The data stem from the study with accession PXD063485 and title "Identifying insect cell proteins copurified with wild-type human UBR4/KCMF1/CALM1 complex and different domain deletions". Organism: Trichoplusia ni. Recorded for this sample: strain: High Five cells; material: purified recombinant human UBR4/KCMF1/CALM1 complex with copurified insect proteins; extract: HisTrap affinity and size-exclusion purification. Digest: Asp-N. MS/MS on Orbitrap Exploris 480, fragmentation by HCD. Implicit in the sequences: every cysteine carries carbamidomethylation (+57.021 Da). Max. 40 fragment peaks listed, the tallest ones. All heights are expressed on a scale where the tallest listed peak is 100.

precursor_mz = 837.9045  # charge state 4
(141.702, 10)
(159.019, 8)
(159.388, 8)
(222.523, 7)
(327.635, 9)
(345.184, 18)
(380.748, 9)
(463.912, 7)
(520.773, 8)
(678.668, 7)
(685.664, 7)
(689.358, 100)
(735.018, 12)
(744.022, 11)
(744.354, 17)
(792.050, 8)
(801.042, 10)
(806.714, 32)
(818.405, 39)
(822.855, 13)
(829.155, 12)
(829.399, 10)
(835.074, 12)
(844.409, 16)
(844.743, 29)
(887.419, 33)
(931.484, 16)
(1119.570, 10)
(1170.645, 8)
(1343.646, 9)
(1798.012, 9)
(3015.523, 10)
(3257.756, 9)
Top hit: DSYDYKDRRNESDKKSIESTIEPSSRTAA
Assignment confidence: 0.60
Neutral mass: 3347.589 Da
Peak annotations:
y7++: 345.184
y7: 689.358
b18+++: 744.022
b18+++ isotope: 744.354
b20+++: 806.714
y8: 818.405
b13++: 822.855
b21+++: 844.409
b21+++ isotope: 844.743
b22+++: 887.419
y9: 931.484
y11: 1119.570